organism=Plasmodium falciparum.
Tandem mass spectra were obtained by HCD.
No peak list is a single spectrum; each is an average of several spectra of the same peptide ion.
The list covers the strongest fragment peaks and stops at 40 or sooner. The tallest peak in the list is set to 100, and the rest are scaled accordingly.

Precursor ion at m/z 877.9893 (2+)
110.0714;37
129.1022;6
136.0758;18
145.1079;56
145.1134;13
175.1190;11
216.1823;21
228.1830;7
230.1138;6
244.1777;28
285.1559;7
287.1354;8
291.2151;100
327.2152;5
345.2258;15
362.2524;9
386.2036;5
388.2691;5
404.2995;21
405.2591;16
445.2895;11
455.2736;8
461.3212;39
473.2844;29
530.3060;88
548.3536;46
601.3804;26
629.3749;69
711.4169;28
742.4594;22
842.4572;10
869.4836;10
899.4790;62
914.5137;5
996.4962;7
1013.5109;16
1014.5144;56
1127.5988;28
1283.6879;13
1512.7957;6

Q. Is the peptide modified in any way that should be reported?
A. Yes, this peptide has an iTRAQ 4-plex tag on the N-terminus and an iTRAQ 4-plex tag on K14.

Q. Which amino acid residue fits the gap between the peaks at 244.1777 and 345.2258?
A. The spacing of 101.0481 matches threonine (T), whose residue mass is 101.0477.

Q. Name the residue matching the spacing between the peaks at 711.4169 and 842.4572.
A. A difference of 131.0403 is observed; it matches methionine (M), residue mass 131.0405.

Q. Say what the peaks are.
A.
* 291.2151 = y1 +K[+144.1021]
* 404.2995 = y2 +I
* 461.3212 = y3 +G
* 548.3536 = y4 +S
* 711.4169 = y5 +Y
* 842.4572 = y6 +M
* 899.4790 = y7 +G
* 244.1777 = b1 +[+144.1021]-V
* 345.2258 = b2 +T
* 473.2844 = b3 +Q
* 530.3060 = b4 +G
* 629.3749 = b5 +V
* 742.4594 = b6 +I
* 996.4962 = y8-17
* 327.2152 = b2-18
* 455.2736 = b3-18
* 216.1823 = a1
* 445.2895 = a3
* 601.3804 = a5
* 869.4836 = precursor-17^2+
* 230.1138 = TQ internal
* 285.1559 = QGV internal
* 287.1354 = TQG internal
* 386.2036 = TQGV internal
* 136.0758 = imm Y
* 145.1079 = intact tag

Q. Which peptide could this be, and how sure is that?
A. [+144.1021]-VTQGVINGMYSGIK[+144.1021] [99%]

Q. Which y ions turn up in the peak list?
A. y1, y2, y3, y4, y5, y6 and y7.

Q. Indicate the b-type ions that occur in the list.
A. b1, b2, b3, b4, b5 and b6.

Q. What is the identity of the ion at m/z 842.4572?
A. The ion y6 accounts for m/z 842.4572: the last 6 residues (MYSGIK), charge 1+.